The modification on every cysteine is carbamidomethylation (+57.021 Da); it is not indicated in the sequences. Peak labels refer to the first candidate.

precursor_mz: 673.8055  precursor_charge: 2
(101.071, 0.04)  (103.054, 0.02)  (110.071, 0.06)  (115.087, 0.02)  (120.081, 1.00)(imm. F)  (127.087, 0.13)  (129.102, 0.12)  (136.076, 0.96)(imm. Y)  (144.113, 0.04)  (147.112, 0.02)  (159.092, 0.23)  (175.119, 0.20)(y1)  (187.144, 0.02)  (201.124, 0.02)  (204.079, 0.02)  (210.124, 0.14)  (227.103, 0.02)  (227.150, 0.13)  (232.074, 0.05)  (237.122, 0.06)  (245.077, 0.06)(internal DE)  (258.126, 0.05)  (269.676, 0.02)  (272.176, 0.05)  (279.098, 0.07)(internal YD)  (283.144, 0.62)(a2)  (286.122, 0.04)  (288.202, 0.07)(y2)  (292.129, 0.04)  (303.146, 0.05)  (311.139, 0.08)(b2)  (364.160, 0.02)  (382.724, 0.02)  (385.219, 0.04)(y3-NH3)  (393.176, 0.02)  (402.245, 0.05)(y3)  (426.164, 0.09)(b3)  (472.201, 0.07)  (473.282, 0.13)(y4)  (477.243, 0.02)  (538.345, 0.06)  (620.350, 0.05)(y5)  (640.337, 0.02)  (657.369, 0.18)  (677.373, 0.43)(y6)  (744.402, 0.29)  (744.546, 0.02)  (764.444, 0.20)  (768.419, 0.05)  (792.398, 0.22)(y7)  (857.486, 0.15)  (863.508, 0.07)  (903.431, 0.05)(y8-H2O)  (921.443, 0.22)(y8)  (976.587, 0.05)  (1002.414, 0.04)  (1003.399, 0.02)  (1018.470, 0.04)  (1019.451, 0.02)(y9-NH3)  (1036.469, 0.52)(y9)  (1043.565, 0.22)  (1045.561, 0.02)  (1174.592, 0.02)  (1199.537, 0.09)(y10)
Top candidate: FYDEDGFANLR
How sure: 99%
Formula: C61H83N15O20
Theoretical neutral mass: 1345.5939 Da
Precursor mass error: +1.9 ppm
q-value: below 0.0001
Species: Dreissena polymorpha
Neutral mass: 1345.596 Da
Residues whose order the peaks leave open: none

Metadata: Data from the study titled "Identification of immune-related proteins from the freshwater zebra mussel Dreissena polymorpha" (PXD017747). The sample was prepared from Dreissena polymorpha. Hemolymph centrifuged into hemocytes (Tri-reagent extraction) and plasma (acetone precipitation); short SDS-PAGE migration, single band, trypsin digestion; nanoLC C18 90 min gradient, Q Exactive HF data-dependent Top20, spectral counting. The enzyme used for digestion was trypsin. Instrument | Q Exactive HF.